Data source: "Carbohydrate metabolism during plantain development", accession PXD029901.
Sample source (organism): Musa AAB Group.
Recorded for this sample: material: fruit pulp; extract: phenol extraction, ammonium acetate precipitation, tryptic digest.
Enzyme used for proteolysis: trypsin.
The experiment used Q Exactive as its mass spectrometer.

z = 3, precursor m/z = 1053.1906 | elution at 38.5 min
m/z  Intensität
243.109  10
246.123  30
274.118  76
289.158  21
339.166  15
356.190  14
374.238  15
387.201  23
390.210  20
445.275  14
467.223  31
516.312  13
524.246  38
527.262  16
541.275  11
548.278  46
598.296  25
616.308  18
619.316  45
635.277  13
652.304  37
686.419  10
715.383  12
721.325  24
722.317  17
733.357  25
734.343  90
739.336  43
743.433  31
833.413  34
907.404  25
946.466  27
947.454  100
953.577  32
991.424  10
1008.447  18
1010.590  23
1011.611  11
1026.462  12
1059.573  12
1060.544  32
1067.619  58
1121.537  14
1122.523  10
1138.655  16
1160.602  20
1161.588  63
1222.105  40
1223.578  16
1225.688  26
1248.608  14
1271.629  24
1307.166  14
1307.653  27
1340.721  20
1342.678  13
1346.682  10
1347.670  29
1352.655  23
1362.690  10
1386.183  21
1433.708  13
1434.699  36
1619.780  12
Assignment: SWLSAAVGNQDTC(+57.02)KEGLDSAGGPLGGLAAGGLK, confident
Elemental formula: C134H217N39O47S
Precursor error: -0.3 ppm
Matched intensity: 35%
Backbone bonds with an ion: 16 of 32
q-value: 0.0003
Source protein: Pectinesterase (GSMUA_208570.1, A0A804I8T8)
Precursor neutral mass: 3156.550 Da
Order taken from the database: S1-W2, G8-L17, P23-L24, G26-L27, G30-K33
Assignments: a(2) at 246.12, b(2) at 274.12, y(4) at 374.24, b(3) at 387.20, y(5) at 445.28, y(6) at 516.31, b(5)-H2O at 527.26, b(6)-H2O at 598.30, b(6) at 616.31, y(8) at 686.42, b(7) at 715.38, y(9) at 743.43, y(11) at 953.58, y(12) at 1010.59, y(13) at 1067.62, y(14) at 1138.66, y(26)²⁺ at 1222.11, y(15) at 1225.69, y(27)²⁺ at 1271.63, y(16) at 1340.72, y(29)²⁺ at 1342.68, y(30)²⁺ at 1386.18, y(31)-H2O²⁺ at 1433.71